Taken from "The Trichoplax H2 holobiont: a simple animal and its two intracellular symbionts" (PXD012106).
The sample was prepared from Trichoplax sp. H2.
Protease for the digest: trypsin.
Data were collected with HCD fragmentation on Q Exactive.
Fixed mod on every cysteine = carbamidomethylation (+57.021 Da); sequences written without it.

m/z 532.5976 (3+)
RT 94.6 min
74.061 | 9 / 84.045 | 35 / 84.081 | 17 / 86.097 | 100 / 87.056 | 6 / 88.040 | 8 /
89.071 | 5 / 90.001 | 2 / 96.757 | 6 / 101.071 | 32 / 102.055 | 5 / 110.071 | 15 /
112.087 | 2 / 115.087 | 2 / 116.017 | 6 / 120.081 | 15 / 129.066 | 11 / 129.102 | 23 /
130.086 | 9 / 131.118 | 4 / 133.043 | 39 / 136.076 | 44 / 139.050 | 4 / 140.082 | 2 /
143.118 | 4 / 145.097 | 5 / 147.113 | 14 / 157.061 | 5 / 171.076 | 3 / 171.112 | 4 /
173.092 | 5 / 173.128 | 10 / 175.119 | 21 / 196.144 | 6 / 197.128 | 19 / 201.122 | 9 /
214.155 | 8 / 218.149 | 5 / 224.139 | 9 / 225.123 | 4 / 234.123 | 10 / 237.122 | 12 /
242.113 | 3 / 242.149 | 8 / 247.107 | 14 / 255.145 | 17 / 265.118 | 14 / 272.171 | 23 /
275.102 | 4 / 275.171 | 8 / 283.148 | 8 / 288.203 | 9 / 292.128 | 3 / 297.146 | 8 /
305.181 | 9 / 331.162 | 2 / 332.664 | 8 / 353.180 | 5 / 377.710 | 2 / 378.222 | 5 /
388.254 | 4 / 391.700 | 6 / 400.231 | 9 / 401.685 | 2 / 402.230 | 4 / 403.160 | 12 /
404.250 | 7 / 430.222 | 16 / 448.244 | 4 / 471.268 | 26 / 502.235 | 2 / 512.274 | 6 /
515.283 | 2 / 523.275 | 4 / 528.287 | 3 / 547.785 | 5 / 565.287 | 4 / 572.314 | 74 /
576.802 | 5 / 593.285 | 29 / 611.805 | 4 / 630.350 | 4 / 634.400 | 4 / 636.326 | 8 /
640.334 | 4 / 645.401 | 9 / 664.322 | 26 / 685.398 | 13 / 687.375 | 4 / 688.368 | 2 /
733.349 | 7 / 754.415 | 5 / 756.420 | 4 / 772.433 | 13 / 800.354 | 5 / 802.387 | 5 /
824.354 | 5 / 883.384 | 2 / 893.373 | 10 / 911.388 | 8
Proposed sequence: RCLYACSLTAQPR, 99%
Modified residues: only the fixed ones
Matched intensity: 58%
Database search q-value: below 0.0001
Measured neutral mass: 1594.771 Da
Peak annotations: 86.097 [imm L/I], 572.314 [y5], 136.076 [imm Y], 133.043 [imm C(cam)], 84.045 [imm Q-NH3], 101.071 [imm Q], 593.285 [b4], 664.322 [b5], 471.268 [y4], 272.171 [y2], 175.119 [y1], 255.145 [y2-NH3], 430.222 [b3], 685.398 [y6], 772.433 [y7], 893.373 [b7-H2O], 173.128 [internal-SL-CO], 400.231 [y3], 201.122 [internal-SL], 74.061 [imm T], 636.326 [a5], 332.664 [b5++], 297.146 [b4++], 911.388 [b7], 824.354 [b6], 173.092 [internal-TA], 145.097 [internal-TA-CO], 754.415 [y7-H2O], 402.230 [a3], 565.287 [a4], 377.710 [y7-H2O++], 883.384 [a7], 112.087 [imm R-NH3]